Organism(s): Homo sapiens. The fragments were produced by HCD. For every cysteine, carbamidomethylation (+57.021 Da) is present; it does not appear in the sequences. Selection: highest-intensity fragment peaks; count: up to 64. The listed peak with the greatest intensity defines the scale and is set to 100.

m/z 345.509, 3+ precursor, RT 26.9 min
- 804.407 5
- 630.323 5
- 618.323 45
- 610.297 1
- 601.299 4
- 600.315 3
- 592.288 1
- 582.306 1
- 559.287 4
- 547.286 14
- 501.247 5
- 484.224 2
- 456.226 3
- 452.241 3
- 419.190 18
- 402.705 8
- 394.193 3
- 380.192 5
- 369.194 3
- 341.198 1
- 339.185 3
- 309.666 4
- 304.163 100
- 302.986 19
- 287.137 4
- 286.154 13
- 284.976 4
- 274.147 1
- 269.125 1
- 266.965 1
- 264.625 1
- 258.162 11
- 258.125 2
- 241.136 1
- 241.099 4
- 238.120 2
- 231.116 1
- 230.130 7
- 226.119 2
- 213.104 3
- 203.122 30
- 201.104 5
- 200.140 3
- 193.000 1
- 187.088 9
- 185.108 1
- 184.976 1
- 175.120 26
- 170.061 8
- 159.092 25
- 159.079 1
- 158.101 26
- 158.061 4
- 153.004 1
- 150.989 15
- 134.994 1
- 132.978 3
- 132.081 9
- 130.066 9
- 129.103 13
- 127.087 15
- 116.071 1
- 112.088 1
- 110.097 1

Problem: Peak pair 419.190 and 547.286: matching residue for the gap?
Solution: A difference of 128.096 is observed; it matches lysine (K), residue mass 128.095.

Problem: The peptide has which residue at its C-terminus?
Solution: R = arginine.

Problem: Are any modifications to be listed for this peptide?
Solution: No modifications to list.

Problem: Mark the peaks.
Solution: y(1) = 175.120, y(2) = 304.163, y(3) = 419.190, y(4) = 547.286, y(4)++ = 274.147, y(5) = 618.323, y(5)++ = 309.666, y(6) = 804.407, y(6)++ = 402.705, y(7)++ = 452.241, b(2) = 231.116, y(2)-H2O = 286.154, y(2)-NH3 = 287.137, y(5)-H2O = 600.315, y(5)-NH3 = 601.299, y(6)-NH3++ = 394.193, b(2)-H2O = 213.104, a(2) = 203.122, int(AK) = 200.140, int(WA-CO) = 230.130, int(WA) = 258.125, int(WAKD) = 501.247, imm R-NH3 = 112.088, imm W = 159.092

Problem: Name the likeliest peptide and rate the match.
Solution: MVWAKDER (99%)

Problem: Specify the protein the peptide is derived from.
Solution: Transcription factor SOX-13 (SOX13, Q9UN79), residues 432 to 439; it is shared, with other genes numbering 5.

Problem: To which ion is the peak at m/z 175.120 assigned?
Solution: m/z 175.120 represents y(1), namely the last residue (R), charge 1+.